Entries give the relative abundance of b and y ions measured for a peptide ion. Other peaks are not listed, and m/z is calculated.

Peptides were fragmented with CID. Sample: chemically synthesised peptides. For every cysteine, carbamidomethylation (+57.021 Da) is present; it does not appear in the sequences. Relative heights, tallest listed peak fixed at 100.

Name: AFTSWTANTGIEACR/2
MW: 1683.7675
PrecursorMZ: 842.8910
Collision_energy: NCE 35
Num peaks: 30
320.1605 3 b3
335.1496 14 y2
406.1867 24 y3
407.1925 5 b4
496.2349 2 y9^2
535.2293 73 y4
593.2719 12 b5
639.7984 10 y11^2
648.3134 17 y5
683.3145 11 y12^2
694.3195 15 b6
705.3348 59 y6
733.8383 27 y13^2
765.3566 16 b7
806.3825 44 y7
807.3725 14 y14^2
879.3995 6 b8
920.4254 57 y8
980.4472 23 b9
991.4626 70 y9
1037.4686 6 b10
1092.5103 100 y10
1150.5527 26 b11
1278.5896 20 y11
1279.5953 24 b12
1350.6324 8 b13
1365.6216 8 y12
1466.6693 3 y13
1510.6631 5 b14
1613.7377 1 y14

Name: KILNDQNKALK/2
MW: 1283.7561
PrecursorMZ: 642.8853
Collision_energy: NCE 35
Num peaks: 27
242.1863 7 b2
260.1969 9 y2
287.1896 1 y5^2
292.6738 1 b5^2
331.2340 12 y3
351.2189 1 y6^2
355.2704 11 b3
356.7030 1 b6^2
459.3289 5 y4
465.7538 5 y8^2
469.3133 8 b4
513.2905 16 b9^2
522.2958 42 y9^2
569.8326 55 b10^2
573.3719 6 y5
578.8379 100 y10^2
584.3402 35 b5
701.4304 24 y6
712.3988 2 b6
816.4574 17 y7
826.4418 6 b7
930.5003 30 y8
954.5367 18 b8
1025.5739 18 b9
1043.5844 43 y9
1138.6578 25 b10
1156.6685 15 y10

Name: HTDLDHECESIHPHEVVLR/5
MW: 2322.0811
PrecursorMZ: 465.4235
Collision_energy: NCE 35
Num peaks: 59
175.1190 13 y1
177.5740 1 b3^2
194.1394 3 y3^2
239.1139 5 b2
240.4418 1 b6^3
251.4853 3 y6^3
283.4560 3 b7^3
288.2030 55 y2
308.1949 2 y5^2
329.5225 16 y8^3
354.1408 26 b3
360.1590 16 b6^2
367.2172 4 y9^3
376.7243 3 y6^2
379.8137 4 b9^3
387.2714 100 y3
396.2279 28 y10^3
408.8244 5 b10^3
424.6803 7 b7^2
425.2507 79 y7^2
439.2421 6 y11^3
446.5191 42 b11^3
486.3398 53 y4
492.2054 44 b12^3
492.5856 44 y12^3
493.7802 88 y8^2
504.6956 11 b8^2
524.5563 7 b13^3
535.5999 8 y13^3
550.3222 26 y9^2
569.2169 27 b9^2
570.2426 99 b14^3
581.2861 12 y14^3
582.2518 79 b5
593.8382 16 y10^2
612.7329 16 b10^2
613.2568 95 b15^3
615.3824 31 y5
619.6285 7 y15^3
646.2796 50 b16^3
657.3231 11 y16^3
658.3595 6 y11^2
669.2750 4 b11^2
695.6655 4 y17^3
719.3107 3 b6
729.3480 8 y18^3
737.8044 12 b12^2
738.3748 12 y12^2
752.4413 8 y6
786.3308 2 b13^2
802.8961 2 y13^2
848.3533 1 b7
849.4941 5 y7
871.4256 1 y14^2
928.9390 1 y15^2
1008.3840 1 b8
1018.4500 1 b17^2
1074.9919 1 b18^2
1337.5426 1 b11

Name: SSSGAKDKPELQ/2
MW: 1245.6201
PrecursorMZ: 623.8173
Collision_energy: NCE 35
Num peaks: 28
175.0713 1 b2
260.1605 25 y2
262.1034 12 b3
317.1456 1 b7^2
319.1248 2 b4
365.1925 1 y6^2
381.1931 3 b8^2
389.2031 3 y3
390.1619 13 b5
429.2400 7 y7^2
486.2558 49 y4
493.2693 21 y9^2
494.2407 8 b10^2
518.2569 6 b6
536.7853 95 y10^2
550.7828 56 b11^2
580.3013 14 y11^2
614.3508 100 y5
633.2839 17 b7
729.3777 39 y6
761.3788 43 b8
857.4727 32 y7
858.4316 14 b9
928.5098 8 y8
985.5313 11 y9
987.4742 35 b10
1072.5634 7 y10
1100.5582 56 b11

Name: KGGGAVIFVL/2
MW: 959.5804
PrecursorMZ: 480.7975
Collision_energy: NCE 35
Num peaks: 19
186.1055 1 b5^2
186.1237 1 b2
231.1703 9 y2
243.1452 1 b3
292.1818 1 b7^2
300.1666 1 b4
365.7159 11 b8^2
371.2037 1 b5
378.2387 6 y3
415.2502 100 b9^2
470.2722 3 b6
491.3228 2 y4
583.3562 11 b7
590.3912 1 y5
718.4498 1 y7
730.4246 26 b8
775.4713 1 y8
829.4930 45 b9
832.4927 1 y9

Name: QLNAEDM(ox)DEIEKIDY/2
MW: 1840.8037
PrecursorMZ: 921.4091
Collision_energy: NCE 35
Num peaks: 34
297.1081 20 y2
356.1928 6 b3
410.1922 23 y3
427.2299 9 b4
455.2318 2 y7^2
538.2871 71 y4
556.2725 15 b5
586.2630 8 y9^2
667.3297 70 y5
671.2995 13 b6
708.2978 31 y11^2
716.8167 29 b12^2
743.8163 14 y12^2
773.3587 100 b13^2
780.4138 62 y6
800.8378 46 y13^2
818.3349 20 b7
830.8722 93 b14^2
857.3798 43 y14^2
909.4564 23 y7
933.3618 6 b8
1024.4833 21 y8
1062.4044 22 b9
1171.5187 29 y9
1175.4885 92 b10
1286.5457 48 y10
1304.5311 43 b11
1415.5883 28 y11
1432.6261 18 b12
1486.6254 15 y12
1545.7101 2 b13
1600.6683 24 y13
1660.7371 2 b14
1713.7523 1 y14

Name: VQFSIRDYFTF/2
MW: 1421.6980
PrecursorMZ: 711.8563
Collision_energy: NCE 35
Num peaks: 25
228.1343 17 b2
267.1339 46 y2
366.2136 1 b6^2
375.2027 10 b3
414.2024 12 y3
462.2347 3 b4
481.2425 1 y7^2
505.2587 3 b8^2
575.3188 5 b5
577.2657 3 y4
578.7929 18 b9^2
598.2928 8 y9^2
629.3168 97 b10^2
662.3220 8 y10^2
692.2926 3 y5
731.4199 12 b6
846.4468 12 b7
848.3937 24 y6
961.4778 8 y7
1009.5101 42 b8
1048.5098 23 y8
1156.5786 100 b9
1195.5782 66 y9
1257.6262 9 b10
1323.6368 1 y10

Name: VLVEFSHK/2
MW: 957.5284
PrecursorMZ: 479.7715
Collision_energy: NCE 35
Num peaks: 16
147.1128 1 y1
213.1598 32 b2
284.1717 2 y2
312.2282 5 b3
324.1610 1 y5^2
371.2037 5 y3
373.6952 34 y6^2
430.2372 22 y7^2
441.2708 4 b4
518.2722 17 y4
588.3392 1 b5
647.3148 31 y5
675.3712 1 b6
746.3832 100 y6
812.4301 4 b7
859.4672 5 y7